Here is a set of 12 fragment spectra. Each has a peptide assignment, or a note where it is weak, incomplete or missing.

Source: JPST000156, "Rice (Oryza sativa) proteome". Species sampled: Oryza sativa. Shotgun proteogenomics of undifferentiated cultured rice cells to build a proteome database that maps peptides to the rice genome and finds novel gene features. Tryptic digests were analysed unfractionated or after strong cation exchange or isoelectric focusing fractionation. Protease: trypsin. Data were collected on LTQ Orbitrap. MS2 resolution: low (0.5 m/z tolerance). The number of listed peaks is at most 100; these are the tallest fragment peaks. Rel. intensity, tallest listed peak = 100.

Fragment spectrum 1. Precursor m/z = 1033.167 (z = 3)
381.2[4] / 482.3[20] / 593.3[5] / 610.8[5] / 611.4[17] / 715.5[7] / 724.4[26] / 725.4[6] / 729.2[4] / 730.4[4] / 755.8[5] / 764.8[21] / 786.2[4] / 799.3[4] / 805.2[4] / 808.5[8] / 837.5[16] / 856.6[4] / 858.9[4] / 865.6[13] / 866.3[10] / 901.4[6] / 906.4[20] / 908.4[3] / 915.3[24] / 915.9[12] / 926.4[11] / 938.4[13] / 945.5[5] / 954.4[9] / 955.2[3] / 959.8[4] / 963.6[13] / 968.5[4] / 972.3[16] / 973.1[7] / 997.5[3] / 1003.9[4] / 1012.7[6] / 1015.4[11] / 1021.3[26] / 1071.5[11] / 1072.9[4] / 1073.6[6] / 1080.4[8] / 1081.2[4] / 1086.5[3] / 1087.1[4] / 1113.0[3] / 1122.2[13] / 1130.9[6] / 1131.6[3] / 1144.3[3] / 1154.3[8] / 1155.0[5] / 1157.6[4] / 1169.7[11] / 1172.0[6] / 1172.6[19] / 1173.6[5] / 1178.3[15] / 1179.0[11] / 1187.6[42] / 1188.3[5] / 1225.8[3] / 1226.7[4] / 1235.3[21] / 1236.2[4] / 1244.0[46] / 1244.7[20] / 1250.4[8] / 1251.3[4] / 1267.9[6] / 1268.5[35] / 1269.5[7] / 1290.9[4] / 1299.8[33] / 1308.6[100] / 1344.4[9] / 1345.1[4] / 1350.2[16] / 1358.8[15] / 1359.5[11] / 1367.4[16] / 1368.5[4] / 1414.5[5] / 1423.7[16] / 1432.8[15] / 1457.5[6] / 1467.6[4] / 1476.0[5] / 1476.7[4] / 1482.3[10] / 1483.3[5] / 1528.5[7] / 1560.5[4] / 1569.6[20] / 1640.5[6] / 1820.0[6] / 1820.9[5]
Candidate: SDIASDHSIFVGDLASDVNDTTLLETFSK
Conf.: confident
Molecular formula: C134H209N33O51
Marked peaks:
- y3, 381.2
- y4, 482.3
- y5, 611.4
- y6, 724.4
- y7, 837.5
- y8, 938.4
- y11, 1268.5
- y14, 1569.6
- y20^2+, 1086.5
- b9, 926.4
- b10, 1073.6
- b11, 1172.6
- b13, 1344.4
- b15^2+, 764.8
- b16^2+, 808.5
- b17^2+, 866.3
- b18^2+, 915.3
- b19^2+, 972.3
- b21^2+, 1080.4
- b23^2+, 1187.6
- b24^2+, 1244.0
- b25^2+, 1308.6
- b27^2+, 1432.8
- y5-H2O, 593.3
- b9-H2O, 908.4
- b18-H2O^2+, 906.4
- b21-H2O^2+, 1071.5
- b22-H2O^2+, 1122.2
- b24-H2O^2+, 1235.3
- b25-H2O^2+, 1299.8
- b26-H2O^2+, 1350.2
- b27-H2O^2+, 1423.7
- y18^2+ or b19-H2O^2+, 963.6
- b23-NH3^2+ or b23-H2O^2+, 1179.0
- y6 M+1, 725.4
- b11 M+1, 1173.6
- y11 M+1, 1269.5

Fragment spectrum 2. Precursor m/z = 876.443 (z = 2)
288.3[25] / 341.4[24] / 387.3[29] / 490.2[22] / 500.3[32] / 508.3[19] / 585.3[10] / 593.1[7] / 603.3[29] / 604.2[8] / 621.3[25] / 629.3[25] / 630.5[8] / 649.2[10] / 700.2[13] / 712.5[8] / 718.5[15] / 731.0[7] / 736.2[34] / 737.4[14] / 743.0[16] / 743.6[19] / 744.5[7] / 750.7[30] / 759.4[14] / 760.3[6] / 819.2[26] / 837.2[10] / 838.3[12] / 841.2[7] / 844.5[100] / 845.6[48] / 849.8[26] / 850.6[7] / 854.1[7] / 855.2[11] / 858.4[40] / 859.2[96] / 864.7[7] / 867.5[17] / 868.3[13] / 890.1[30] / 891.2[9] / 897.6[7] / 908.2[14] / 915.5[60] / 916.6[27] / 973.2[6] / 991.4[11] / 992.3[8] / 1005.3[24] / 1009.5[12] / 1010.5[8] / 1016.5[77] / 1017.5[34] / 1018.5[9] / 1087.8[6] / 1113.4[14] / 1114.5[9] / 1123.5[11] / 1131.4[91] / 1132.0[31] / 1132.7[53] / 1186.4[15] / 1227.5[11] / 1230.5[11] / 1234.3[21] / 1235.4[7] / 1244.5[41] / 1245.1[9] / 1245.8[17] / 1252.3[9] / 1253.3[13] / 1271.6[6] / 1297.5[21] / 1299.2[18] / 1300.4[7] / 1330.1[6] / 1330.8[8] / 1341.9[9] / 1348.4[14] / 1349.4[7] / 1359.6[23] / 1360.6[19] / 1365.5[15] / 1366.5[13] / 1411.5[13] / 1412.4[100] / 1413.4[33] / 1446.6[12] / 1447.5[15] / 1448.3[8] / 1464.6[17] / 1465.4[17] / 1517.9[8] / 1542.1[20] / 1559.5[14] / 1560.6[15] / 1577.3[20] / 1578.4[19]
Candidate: SFGTDLDTATNELVIR
Conf.: confident
Molecular formula: C75H122N20O28
Marked peaks:
- y2, 288.3
- y3, 387.3
- y4, 500.3
- y5, 629.3
- y6, 743.6
- y7, 844.5
- y8, 915.5
- y9, 1016.5
- y10, 1131.4
- y11, 1244.5
- y12, 1359.6
- y13^2+, 731.0
- y14, 1517.9
- y14^2+, 759.4
- b5, 508.3
- b6, 621.3
- b7, 736.2
- b8, 837.2
- b9, 908.2
- b10, 1009.5
- b11, 1123.5
- b12, 1252.3
- b13, 1365.5
- b14, 1464.6
- y8-H2O, 897.6
- b5-H2O, 490.2
- b6-H2O, 603.3
- b8-H2O, 819.2
- b10-H2O, 991.4
- b14-H2O, 1446.6
- a6, 593.1
- precursor-H2O^2+, 867.5
- b6-H2O M+1, 604.2
- y5 M+1, 630.5
- b7 M+1, 737.4
- y6 M+1, 744.5
- y7 M+1, 845.6
- y8 M+1, 916.6
- b10-H2O M+1, 992.3
- b10 M+1, 1010.5
- y9 M+1, 1017.5
- y12 M+1, 1360.6
- b13 M+1, 1366.5

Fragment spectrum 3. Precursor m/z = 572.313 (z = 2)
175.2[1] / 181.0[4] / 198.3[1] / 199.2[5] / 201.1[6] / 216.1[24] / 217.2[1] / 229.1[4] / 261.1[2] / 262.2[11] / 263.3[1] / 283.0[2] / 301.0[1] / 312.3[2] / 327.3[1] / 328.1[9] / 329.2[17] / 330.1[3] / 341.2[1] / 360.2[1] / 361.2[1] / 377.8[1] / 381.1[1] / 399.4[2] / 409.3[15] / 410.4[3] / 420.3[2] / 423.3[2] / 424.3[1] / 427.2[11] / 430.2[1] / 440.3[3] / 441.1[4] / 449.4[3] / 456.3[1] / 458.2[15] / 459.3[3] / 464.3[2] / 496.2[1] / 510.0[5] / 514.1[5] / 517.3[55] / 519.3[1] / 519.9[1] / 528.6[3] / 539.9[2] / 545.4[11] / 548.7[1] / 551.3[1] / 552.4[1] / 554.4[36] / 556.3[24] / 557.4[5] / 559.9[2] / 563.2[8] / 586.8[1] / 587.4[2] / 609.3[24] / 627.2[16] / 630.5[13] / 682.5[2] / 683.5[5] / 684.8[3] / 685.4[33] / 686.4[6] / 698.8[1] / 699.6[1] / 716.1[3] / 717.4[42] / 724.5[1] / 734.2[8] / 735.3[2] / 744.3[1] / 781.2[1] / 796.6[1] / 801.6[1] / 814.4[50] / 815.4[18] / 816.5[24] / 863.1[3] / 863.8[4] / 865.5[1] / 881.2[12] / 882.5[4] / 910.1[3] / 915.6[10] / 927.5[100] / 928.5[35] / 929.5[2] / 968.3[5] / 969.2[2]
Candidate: DIVVSLPGGMR
Conf.: confident
Molecular formula: C49H86N14O15S
Marked peaks:
- y5, 517.3
- y6, 630.5
- y7, 717.4
- y8, 816.5
- y9, 915.6
- y9^2+, 458.2
- b2, 229.1
- b3, 328.1
- b4, 427.2
- b6, 627.2
- b4-H2O, 409.3
- b6-H2O, 609.3
- a2, 201.1
- precursor-H2O^2+, 563.2
- b4-H2O M+1, 410.4

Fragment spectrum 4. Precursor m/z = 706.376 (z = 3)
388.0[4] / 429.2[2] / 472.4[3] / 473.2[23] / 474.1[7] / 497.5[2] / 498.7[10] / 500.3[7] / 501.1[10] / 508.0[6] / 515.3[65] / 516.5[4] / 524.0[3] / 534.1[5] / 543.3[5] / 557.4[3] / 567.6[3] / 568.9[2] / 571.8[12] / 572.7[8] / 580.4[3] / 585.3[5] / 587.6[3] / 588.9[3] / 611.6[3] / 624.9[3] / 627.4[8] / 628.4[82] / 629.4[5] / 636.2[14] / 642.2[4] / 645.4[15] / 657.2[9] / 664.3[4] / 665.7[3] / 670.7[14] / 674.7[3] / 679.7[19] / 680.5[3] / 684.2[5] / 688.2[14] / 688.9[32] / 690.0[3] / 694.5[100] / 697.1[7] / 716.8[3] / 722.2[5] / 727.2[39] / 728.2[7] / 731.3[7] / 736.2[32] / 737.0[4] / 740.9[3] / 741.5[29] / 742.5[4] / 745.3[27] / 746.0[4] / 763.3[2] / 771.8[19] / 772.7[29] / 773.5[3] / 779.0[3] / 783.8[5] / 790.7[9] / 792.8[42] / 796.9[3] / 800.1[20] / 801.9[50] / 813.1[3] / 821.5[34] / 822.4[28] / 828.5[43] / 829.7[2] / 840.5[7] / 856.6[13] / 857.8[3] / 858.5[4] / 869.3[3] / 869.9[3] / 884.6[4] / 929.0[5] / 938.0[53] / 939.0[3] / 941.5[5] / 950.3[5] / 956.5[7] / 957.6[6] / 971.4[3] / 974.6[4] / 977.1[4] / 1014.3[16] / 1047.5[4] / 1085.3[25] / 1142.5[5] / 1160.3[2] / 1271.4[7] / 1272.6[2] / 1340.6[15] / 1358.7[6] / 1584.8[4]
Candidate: EIYIRDPSEGESILPSIAK
Conf.: confident
Molecular formula: C94H153N23O32
Marked peaks:
- y5, 515.3
- y6, 628.4
- y7, 741.5
- y8, 828.5
- y15^2+, 800.1
- y16^2+, 856.6
- y17^2+, 938.0
- b8, 974.6
- b11^2+, 645.4
- b12^2+, 688.9
- b13^2+, 745.3
- b14^2+, 801.9
- y10-H2O^2+, 498.7
- b8-H2O, 956.5
- b10-H2O, 1142.5
- b11-H2O^2+, 636.2
- b12-H2O, 1358.7
- b14-H2O, 1584.8
- y5 M+1, 516.5
- y6 M+1, 629.4
- y7 M+1, 742.5

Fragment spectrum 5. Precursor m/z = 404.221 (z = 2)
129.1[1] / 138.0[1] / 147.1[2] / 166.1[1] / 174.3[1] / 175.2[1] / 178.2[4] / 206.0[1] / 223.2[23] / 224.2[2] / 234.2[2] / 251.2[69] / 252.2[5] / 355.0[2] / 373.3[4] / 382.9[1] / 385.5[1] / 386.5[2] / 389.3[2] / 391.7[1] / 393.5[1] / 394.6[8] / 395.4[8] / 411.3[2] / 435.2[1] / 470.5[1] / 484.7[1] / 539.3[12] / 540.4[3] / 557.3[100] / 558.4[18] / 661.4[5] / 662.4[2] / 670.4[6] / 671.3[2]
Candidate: HLPSPEK
Conf.: confident
Molecular formula: C36H58N10O11
Marked peaks:
- y3, 373.3
- y5, 557.3
- y6, 670.4
- b2, 251.2
- b6, 661.4
- y5-H2O, 539.3
- b2-NH3, 234.2
- a2, 223.2
- precursor-H2O^2+, 395.4
- y5-H2O M+1, 540.4
- y5 M+1, 558.4
- b6 M+1, 662.4
- y6 M+1, 671.3

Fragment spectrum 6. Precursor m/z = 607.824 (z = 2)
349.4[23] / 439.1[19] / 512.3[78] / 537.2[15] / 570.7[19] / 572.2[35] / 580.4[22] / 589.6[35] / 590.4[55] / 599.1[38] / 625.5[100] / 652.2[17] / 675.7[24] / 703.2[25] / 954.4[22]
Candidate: LFDTLIYSSR
Conf.: fairly confident
Molecular formula: C56H87N13O17
Marked peaks:
- y3, 349.4
- y4, 512.3
- y5, 625.5
- y8, 954.4
- b5, 590.4
- b6, 703.2
- precursor-H2O^2+, 599.1

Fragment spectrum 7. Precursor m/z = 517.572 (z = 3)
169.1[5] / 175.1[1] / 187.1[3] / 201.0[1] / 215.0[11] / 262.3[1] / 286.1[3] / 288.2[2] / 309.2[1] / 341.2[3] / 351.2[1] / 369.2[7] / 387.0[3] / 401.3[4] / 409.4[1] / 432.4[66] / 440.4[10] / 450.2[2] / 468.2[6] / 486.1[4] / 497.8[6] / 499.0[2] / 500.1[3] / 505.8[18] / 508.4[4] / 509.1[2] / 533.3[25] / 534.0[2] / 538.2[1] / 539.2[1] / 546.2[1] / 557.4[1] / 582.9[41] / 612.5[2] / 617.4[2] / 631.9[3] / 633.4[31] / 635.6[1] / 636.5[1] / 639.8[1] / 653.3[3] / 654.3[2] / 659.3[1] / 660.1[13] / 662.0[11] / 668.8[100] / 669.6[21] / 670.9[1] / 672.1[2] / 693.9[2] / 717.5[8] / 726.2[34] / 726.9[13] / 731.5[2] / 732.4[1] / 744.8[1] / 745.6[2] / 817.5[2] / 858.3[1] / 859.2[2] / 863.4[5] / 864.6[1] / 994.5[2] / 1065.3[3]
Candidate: VDATVADFDAHFDK
Conf.: confident
Molecular formula: C69H99N17O24
Marked peaks:
- y5, 617.4
- y7^2+, 440.4
- y8^2+, 497.8
- y9, 1065.3
- y9^2+, 533.3
- y10^2+, 582.9
- y11^2+, 633.4
- y12^2+, 668.8
- y13^2+, 726.2
- b2, 215.0
- b3, 286.1
- b4, 387.0
- b5, 486.1
- y12-H2O^2+, 660.1
- y13-H2O^2+, 717.5
- b4-H2O, 369.2
- b8-H2O^2+, 401.3
- a2, 187.1

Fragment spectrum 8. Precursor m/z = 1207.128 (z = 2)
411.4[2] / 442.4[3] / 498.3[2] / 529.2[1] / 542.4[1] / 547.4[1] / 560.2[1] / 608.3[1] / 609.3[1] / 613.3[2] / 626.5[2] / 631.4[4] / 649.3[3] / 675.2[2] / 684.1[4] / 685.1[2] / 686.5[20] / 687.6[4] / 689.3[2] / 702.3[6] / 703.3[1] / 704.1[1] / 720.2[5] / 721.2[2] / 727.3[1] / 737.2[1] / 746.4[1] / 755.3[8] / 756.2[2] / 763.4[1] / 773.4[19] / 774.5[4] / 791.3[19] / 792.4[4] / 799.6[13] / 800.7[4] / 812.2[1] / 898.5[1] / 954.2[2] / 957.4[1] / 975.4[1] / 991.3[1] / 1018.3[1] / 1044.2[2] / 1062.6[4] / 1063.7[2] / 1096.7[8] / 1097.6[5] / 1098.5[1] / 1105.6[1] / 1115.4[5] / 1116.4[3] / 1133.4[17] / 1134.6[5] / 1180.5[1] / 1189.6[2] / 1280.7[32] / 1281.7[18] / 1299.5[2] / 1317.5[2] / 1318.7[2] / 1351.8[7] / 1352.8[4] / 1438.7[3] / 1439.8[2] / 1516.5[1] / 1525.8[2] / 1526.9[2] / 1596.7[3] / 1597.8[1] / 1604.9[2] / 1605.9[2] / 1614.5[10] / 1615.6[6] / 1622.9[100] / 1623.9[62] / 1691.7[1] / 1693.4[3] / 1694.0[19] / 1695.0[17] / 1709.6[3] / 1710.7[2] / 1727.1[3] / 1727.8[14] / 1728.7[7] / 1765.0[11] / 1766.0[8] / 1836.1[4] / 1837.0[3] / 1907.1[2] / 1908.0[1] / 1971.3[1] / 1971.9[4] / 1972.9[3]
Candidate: GFSSGAAAAAPSSAPSPTVLPFPVAR
Conf.: confident
Molecular formula: C109H169N29O33
Marked peaks:
- y4, 442.4
- y6, 686.5
- y7, 799.6
- y10, 1096.7
- y12, 1280.7
- y13, 1351.8
- y14, 1438.7
- y16, 1622.9
- y17, 1694.0
- y18, 1765.0
- y19, 1836.1
- b8, 649.3
- b10, 791.3
- b13, 1062.6
- b14, 1133.4
- b16, 1317.5
- b19, 1614.5
- b20, 1727.8
- b22, 1971.9
- y16-H2O, 1604.9
- b8-H2O, 631.4
- b9-H2O, 702.3
- b10-H2O, 773.4
- b14-H2O, 1115.4
- b19-H2O, 1596.7
- b20-H2O, 1709.6
- y6 M+1, 687.6
- b9-H2O M+1, 703.3
- b10-H2O M+1, 774.5
- b10 M+1, 792.4
- y7 M+1, 800.7
- b13 M+1, 1063.7
- y10 M+1, 1097.6
- b14-H2O M+1, 1116.4
- b14 M+1, 1134.6
- y12 M+1, 1281.7
- b16 M+1, 1318.7
- y13 M+1, 1352.8
- y14 M+1, 1439.8
- b19-H2O M+1, 1597.8
- b19 M+1, 1615.6
- y16 M+1, 1623.9
- y17 M+1, 1695.0
- b20-H2O M+1, 1710.7
- b20 M+1, 1728.7
- y18 M+1, 1766.0
- y19 M+1, 1837.0
- b22 M+1, 1972.9

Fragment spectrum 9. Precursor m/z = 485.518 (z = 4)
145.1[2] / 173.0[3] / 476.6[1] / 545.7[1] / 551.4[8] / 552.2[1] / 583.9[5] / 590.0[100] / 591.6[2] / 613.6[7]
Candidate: TADGSWSHEVAISIKPLK
Conf.: tentative
Marked peaks:
- y15^3+, 551.4
- y16^3+, 590.0
- y17^3+, 613.6
- b2, 173.0

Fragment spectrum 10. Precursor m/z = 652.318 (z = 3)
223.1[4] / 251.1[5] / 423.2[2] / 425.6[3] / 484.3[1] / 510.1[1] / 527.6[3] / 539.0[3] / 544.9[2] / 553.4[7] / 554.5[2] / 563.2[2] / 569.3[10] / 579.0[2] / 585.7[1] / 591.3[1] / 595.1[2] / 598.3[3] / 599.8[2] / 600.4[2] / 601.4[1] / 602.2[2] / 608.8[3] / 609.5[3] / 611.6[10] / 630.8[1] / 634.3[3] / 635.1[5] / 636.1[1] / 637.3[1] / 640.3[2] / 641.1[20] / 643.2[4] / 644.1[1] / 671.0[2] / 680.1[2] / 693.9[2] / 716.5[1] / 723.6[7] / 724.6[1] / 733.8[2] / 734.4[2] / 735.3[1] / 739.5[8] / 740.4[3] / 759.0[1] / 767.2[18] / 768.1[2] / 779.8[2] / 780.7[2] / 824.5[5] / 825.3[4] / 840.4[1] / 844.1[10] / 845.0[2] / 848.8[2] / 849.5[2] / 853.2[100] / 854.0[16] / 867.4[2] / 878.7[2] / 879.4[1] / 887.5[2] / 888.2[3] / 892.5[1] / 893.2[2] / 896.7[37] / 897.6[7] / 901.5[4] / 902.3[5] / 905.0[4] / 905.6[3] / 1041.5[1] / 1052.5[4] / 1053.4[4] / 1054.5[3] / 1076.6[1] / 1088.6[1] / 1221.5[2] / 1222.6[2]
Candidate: YSGDSSHPAWQSVGHVIK
Conf.: confident
Molecular formula: C87H127N25O27
Marked peaks:
- y5, 553.4
- y7, 739.5
- y11^2+, 611.6
- y12^2+, 680.1
- y13^2+, 723.6
- y14^2+, 767.2
- y15^2+, 824.5
- y16^2+, 853.2
- y17^2+, 896.7
- b2, 251.1
- b9, 902.3
- b10^2+, 544.9
- b11^2+, 608.8
- b17^2+, 905.0
- y16-H2O^2+, 844.1
- y17-H2O^2+, 887.5
- a2, 223.1
- y16^3+ or a6, 569.3
- y5 M+1, 554.5
- y7 M+1, 740.4

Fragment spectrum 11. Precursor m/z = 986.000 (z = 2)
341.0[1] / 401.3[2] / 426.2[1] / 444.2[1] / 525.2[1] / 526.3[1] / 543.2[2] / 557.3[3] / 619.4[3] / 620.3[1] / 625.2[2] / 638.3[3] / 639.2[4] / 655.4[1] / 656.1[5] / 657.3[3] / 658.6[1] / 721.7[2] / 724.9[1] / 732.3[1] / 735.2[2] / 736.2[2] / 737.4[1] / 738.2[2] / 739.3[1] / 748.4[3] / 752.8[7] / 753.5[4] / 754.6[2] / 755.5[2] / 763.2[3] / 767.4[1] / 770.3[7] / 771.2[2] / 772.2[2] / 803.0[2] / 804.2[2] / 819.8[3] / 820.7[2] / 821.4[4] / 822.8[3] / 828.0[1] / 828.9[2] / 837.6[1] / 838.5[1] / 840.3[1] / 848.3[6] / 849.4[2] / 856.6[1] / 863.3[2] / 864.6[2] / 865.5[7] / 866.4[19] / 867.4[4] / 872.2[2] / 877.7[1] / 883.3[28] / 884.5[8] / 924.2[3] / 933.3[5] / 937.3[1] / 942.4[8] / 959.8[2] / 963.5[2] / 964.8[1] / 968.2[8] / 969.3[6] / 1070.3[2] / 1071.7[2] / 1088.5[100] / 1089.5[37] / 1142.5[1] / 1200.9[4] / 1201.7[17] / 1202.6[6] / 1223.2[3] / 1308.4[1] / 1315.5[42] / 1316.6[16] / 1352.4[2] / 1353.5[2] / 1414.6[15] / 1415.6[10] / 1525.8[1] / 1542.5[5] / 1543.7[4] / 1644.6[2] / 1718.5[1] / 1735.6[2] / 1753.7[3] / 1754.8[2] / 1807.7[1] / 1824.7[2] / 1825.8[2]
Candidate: LSDIQVNLPQDESNSIAK
Conf.: confident
Molecular formula: C83H139N23O32
Marked peaks:
- y6, 619.4
- y7, 748.4
- y8, 863.3
- y10, 1088.5
- y11, 1201.7
- y12, 1315.5
- y13, 1414.6
- y14, 1542.5
- b5, 557.3
- b6, 656.1
- b7, 770.3
- b8, 883.3
- b12, 1352.4
- y10-H2O, 1070.3
- b6-H2O, 638.3
- b6-NH3, 639.2
- b8-H2O, 865.5
- b8-NH3, 866.4
- y6 M+1, 620.3
- b7 M+1, 771.2
- b8-NH3 M+1, 867.4
- y10 M+1, 1089.5
- y11 M+1, 1202.6
- y12 M+1, 1316.6
- y13 M+1, 1415.6
- y14 M+1, 1543.7

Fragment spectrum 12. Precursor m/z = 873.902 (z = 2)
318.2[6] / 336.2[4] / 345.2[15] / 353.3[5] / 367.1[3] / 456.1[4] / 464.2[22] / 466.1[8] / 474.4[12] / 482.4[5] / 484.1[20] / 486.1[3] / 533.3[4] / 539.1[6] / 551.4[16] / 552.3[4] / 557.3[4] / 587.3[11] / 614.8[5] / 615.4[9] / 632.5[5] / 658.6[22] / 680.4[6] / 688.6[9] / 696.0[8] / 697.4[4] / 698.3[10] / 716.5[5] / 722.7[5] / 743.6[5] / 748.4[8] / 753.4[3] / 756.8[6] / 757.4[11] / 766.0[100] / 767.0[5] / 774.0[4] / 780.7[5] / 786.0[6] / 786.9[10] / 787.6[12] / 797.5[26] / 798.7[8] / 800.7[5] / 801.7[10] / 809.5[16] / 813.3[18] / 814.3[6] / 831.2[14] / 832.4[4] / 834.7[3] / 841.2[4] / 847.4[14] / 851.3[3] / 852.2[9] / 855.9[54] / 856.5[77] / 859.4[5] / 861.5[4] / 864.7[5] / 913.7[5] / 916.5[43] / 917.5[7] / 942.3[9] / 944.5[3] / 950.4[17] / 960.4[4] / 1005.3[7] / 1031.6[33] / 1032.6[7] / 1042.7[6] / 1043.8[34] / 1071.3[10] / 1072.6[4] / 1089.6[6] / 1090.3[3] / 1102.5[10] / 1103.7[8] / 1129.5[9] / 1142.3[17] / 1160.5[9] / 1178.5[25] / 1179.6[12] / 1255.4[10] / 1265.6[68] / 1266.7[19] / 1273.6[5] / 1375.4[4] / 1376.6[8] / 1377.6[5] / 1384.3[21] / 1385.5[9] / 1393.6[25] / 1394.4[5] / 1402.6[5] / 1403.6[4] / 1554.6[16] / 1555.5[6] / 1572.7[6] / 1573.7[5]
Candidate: ESHQSFDEEALEGIR
Conf.: confident
Molecular formula: C73H111N21O29
Marked peaks:
- y3, 345.2
- y4, 474.4
- y5, 587.3
- y6, 658.6
- y7, 787.6
- y8, 916.5
- y9, 1031.6
- y10, 1178.5
- y11, 1265.6
- y12, 1393.6
- y12^2+, 697.4
- y13^2+, 766.0
- y14^2+, 809.5
- b7, 831.2
- b8, 960.4
- b9, 1089.6
- b10, 1160.5
- b11, 1273.6
- b12, 1402.6
- b14, 1572.7
- b14^2+, 786.9
- y12-NH3, 1376.6
- b3-H2O, 336.2
- b4-H2O, 464.2
- b5-H2O, 551.4
- b6-H2O, 698.3
- b7-H2O, 813.3
- b8-H2O, 942.3
- b9-H2O, 1071.3
- b10-H2O, 1142.3
- b11-H2O, 1255.4
- b14-H2O, 1554.6
- b7 M+1, 832.4
- y8 M+1, 917.5
- y9 M+1, 1032.6
- y10 M+1, 1179.6
- y11 M+1, 1266.7
- y12-NH3 M+1, 1377.6
- b12 M+1, 1403.6
- b14-H2O M+1, 1555.5
- b14 M+1, 1573.7